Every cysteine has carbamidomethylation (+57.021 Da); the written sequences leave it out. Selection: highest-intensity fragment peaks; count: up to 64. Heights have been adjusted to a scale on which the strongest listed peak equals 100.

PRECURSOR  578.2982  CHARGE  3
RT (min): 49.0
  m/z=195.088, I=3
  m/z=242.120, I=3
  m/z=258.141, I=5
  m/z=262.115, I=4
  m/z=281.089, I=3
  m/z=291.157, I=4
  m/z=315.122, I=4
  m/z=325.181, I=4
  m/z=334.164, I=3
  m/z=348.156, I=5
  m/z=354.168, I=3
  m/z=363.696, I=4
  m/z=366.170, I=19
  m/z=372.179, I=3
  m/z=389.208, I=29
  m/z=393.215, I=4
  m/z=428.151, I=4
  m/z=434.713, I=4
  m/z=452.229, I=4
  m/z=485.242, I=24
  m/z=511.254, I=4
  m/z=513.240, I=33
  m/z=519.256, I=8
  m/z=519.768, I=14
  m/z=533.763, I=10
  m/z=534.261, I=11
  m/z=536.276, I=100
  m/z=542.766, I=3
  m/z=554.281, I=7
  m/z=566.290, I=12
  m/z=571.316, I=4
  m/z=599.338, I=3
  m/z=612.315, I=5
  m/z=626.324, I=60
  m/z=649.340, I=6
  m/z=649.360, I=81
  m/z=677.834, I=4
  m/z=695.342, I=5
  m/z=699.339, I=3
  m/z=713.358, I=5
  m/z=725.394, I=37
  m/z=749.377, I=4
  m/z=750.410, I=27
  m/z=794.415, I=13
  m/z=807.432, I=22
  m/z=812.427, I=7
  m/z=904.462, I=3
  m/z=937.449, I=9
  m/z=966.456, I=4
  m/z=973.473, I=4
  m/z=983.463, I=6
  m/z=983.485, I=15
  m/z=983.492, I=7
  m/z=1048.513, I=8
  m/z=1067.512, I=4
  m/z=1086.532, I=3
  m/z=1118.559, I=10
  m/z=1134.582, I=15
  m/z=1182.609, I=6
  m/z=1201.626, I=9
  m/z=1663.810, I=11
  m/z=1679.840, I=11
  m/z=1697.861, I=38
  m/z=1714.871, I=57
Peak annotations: {"y3": 389.208, "y4": 536.276, "y5": 649.360, "y5 2+": 325.181, "y6": 750.410, "y7": 807.432, "y10 2+": 554.281, "b3": 366.170, "b4": 513.240, "b5": 626.324, "b6": 725.394, "b7": 812.427, "b9": 983.492, "b10 2+": 542.766, "y2-NH3": 258.141, "y3-NH3": 372.179, "y4-NH3": 519.256, "y8-NH3": 904.462, "y8-H2O 2+": 452.229, "b7-H2O": 794.415, "b9-NH3": 966.456, "b10-NH3": 1067.512, "b10-H2O 2+": 533.763, "b10-NH3 2+": 534.261, "int. FN": 262.115}
Possible identities: {"LDHFIVSNGTLFNQK": "99%"}
Monoisotopic mass: 1731.8944 Da
Error: -12.5 ppm
Share of listed intensity explained: 60%
Cleavages seen: 10 of 14
Residues the ladder does not order: L1-H3, N13-K15

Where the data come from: The digestion used trypsin.